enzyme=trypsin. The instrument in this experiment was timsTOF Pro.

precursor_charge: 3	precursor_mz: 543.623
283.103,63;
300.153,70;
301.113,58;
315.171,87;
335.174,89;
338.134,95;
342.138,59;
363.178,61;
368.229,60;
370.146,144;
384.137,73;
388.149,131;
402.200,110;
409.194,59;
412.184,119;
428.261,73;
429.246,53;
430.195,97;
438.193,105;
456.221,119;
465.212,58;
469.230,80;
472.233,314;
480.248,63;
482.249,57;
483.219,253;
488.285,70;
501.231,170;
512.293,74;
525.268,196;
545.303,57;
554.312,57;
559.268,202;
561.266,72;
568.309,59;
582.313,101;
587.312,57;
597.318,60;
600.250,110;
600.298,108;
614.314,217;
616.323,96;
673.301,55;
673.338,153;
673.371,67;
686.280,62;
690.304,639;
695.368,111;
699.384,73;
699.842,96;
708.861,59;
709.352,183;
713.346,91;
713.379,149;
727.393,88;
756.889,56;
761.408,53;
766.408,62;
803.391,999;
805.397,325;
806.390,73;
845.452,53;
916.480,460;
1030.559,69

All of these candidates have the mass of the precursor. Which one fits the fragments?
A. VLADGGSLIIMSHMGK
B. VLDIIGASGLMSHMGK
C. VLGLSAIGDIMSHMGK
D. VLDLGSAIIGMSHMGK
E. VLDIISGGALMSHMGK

A = VLADGGSLIIMSHMGK. b and y ions that find a matching peak: 12 for A, 8 for B, 8 for C, 6 for D and 8 for E.

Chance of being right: 99%
Fragment annotation:
int. ADGG	301.113
y3	335.174
y7++	402.200
y4	472.233
y5	559.268
y11++	587.312
b7	600.298
y13++	673.338
y6	690.304
b8-H2O	695.368
y14-H2O++	699.842
y14++	708.861
b8	713.379
y15-NH3++	756.889
y7	803.391
y8	916.480